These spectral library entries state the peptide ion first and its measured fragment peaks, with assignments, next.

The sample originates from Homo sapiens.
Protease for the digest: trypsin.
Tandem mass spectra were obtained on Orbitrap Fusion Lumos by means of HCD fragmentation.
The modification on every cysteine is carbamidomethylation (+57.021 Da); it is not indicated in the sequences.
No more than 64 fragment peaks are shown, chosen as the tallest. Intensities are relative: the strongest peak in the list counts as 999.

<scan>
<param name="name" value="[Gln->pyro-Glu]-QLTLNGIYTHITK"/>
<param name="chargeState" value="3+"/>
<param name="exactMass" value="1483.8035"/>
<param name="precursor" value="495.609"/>
<mz>110.071 129.102 130.086 136.075 143.118 147.112 187.144 196.144 197.128 215.139 223.155 224.139 225.123 239.114 248.160 249.655 251.150 258.145 281.161 286.140 300.179 325.187 326.171 352.198 361.244 381.711 384.166 393.250 394.245 402.177 410.276 420.260 438.270 450.152 466.763 487.266 489.604 489.938 498.303 515.264 524.277 553.298 562.791 580.819 582.325 592.309 599.351 610.319 612.840 616.309 631.343 692.855 693.355 695.408 723.403 744.403 762.414 800.393 875.498 886.466 932.518 969.502 987.514 1047.545</mz>
<intensity>182 114 104 462 85 165 265 361 100 79 101 261 49 164 183 49 123 61 61 57 59 256 107 170 157 240 87 138 71 286 52 63 157 112 110 64 141 182 258 199 478 235 54 112 168 52 501 959 96 78 65 116 118 92 358 109 999 58 55 62 67 57 60 168</intensity>
<ann>"imm(H)" "y1-H2O" "y1-NH3" "imm(Y)" "" "y1" "LT-CO internal" "" "a2" "LT internal" "HI-CO internal" "" "b2" "TH internal" "y2" "y4²⁺" "HI internal" "" "" "" "y5²⁺" "" "b3" "THI internal" "y3" "y6²⁺" "YTH-H2O internal" "" "" "YTH internal" "" "" "" "" "y8²⁺" "" "prec-H2O³⁺" "prec-H2O³⁺ isotope" "y4" "IYTH internal" "" "b5" "b10²⁺" "" "y5-NH3" "b6-H2O" "y5" "b6" "" "" "" "" "" "a7" "b7" "y6-H2O" "y6" "" "y7" "b8" "y8" "b9-H2O" "b9" ""</ann>
</scan>
Conf.: very high, 99%

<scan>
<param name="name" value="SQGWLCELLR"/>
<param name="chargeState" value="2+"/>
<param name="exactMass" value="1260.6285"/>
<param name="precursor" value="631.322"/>
<mz>110.071 120.081 129.102 143.117 159.076 159.091 169.097 173.128 175.119 178.247 181.060 186.123 187.086 188.103 198.087 199.071 201.123 214.118 216.097 216.112 244.108 256.092 271.176 273.119 288.203 290.080 401.286 403.165 406.151 414.177 431.203 440.280 459.199 516.229 530.329 544.287 572.282 596.282 604.797 622.811 645.030 658.388 682.726 683.057 683.395 690.360 720.754 739.761 740.095 740.428 769.441 769.777 803.443 820.505 844.450 901.470 962.470 989.522 1019.494 1029.521 1046.543 1120.534 1148.525 1157.575</mz>
<intensity>17 28 21 20 23 68 17 24 115 17 75 26 19 22 20 43 20 22 286 19 51 19 17 120 49 24 46 36 30 33 73 50 40 22 69 21 21 20 51 32 25 26 24 27 44 344 22 27 77 33 54 55 507 19 25 21 23 176 18 21 999 22 33 46</intensity>
<ann>"" "" "" "" "" "imm(W)" "" "" "y1" "" "" "" "" "a2" "b2-H2O" "b2-NH3" "" "" "b2" "GW-CO internal" "GW internal" "b3-NH3" "y2-NH3" "b3" "y2" "CE internal" "y3" "LCE internal" "" "" "a4" "" "b4" "" "y4" "a5" "b5" "" "" "prec-NH3²⁺" "" "" "" "" "" "y5" "" "" "" "" "" "" "y6" "" "" "" "" "y7" "" "y8-NH3" "y8" "" "" "y9-NH3"</ann>
</scan>
Conf.: very high, 99%

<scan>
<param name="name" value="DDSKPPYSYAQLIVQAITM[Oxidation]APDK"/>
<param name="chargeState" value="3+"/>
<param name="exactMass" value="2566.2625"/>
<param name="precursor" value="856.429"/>
<mz>129.102 136.076 159.092 175.119 200.103 210.185 216.134 227.212 228.134 262.140 341.182 344.172 358.178 359.193 401.195 423.334 430.231 445.210 451.330 479.288 486.747 497.298 562.752 577.267 614.316 626.781 678.316 683.323 727.402 739.865 791.401 798.440 807.372 813.466 815.470 839.485 847.510 848.005 862.439 872.384 888.949 889.449 890.396 909.474 920.457 926.499 932.526 973.474 990.500 1025.569 1033.541 1047.566 1053.459 1089.568 1124.492 1138.655 1160.652 1202.653 1252.557 1260.694 1261.701 1365.642 1478.728 1485.822</mz>
<intensity>608 373 159 407 166 365 216 277 253 137 136 250 192 864 213 224 492 133 138 259 133 145 196 269 231 244 698 437 252 182 705 388 544 342 133 341 163 605 999 222 170 229 216 189 369 315 180 254 848 416 277 285 246 972 285 183 188 368 716 180 454 482 315 251</intensity>
<ann>"y1-H2O" "imm(Y)" "" "" "AQ internal" "" "SK internal" "" "VQ internal" "y2" "y3-H2O" "" "PPY internal" "y3" "" "" "y4" "PPYS internal" "" "" "y9-H2O²⁺" "" "b10²⁺" "y5" "y6-CH4SO" "b11²⁺" "y6" "b12²⁺" "y7-CH4SO" "b13²⁺" "y7" "y8-CH4SO" "" "" "" "" "" "" "y8" "b8-H2O" "b16²⁺" "b16²⁺ isotope" "b8" "" "" "y9-CH4SO" "" "y9-NH3" "y9" "y10-CH4SO" "" "" "b9" "y10" "b10" "y11-CH4SO" "" "y11" "b11" "" "" "b12" "b13" ""</ann>
</scan>
Conf.: very high, 99%

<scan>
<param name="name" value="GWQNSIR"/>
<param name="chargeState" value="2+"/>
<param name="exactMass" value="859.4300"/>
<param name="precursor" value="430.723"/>
<mz>129.102 130.065 132.080 158.092 159.091 169.076 170.059 171.091 173.128 175.118 187.086 198.087 198.102 199.086 201.123 202.082 216.113 225.065 225.098 226.082 226.097 227.081 243.108 244.107 261.134 271.176 288.202 300.166 300.659 309.171 312.130 313.114 330.140 358.208 372.166 375.234 380.192 381.176 385.184 393.698 398.203 399.698 402.211 413.202 421.717 422.211 472.251 489.277 582.299 583.284 599.325 600.309 617.335 628.304 640.304 714.353</mz>
<intensity>10 46 257 24 58 10 50 18 17 167 190 12 16 42 14 11 430 10 19 22 15 13 27 309 11 21 42 73 14 30 18 25 19 15 20 106 20 34 16 15 20 18 17 10 16 17 56 400 21 22 85 271 999 11 11 15</intensity>
<ann>"" "" "" "y1-NH3" "imm(W)" "" "" "" "SI-CO internal" "y1" "" "" "" "" "SI internal" "NS internal" "a2" "" "" "" "b2-H2O" "" "QN internal" "b2" "" "y2-NH3" "y2" "y5-H2O²⁺" "y5-NH3²⁺" "y5²⁺" "QNS-H2O internal" "" "QNS internal" "y3-NH3" "b3" "y3" "" "" "" "y6-NH3²⁺" "" "" "y6²⁺" "" "prec-H2O²⁺" "prec-NH3²⁺" "y4-NH3" "y4" "" "" "y5-H2O" "y5-NH3" "y5" "" "" ""</ann>
</scan>
Conf.: very high, 99%